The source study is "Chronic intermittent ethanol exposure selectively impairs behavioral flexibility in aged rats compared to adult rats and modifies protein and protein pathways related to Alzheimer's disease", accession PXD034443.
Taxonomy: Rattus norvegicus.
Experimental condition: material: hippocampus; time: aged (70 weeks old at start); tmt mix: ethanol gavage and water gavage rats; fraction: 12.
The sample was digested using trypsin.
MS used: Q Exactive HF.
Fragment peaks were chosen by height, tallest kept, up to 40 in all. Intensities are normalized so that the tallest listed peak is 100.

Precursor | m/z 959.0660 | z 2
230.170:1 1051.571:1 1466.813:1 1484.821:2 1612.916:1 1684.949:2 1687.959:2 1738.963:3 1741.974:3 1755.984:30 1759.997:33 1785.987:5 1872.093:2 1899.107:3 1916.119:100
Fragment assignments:
mz,ion
1466.81,b7
First choice: [+304.2071]-K[+304.2071]ETSNLYK[+304.2071] plus a sodium ion in place of a proton (+21.982 Da), site not determined
Match confidence: 40%
Alternatives: none found
Observed mass: 1916.117 Da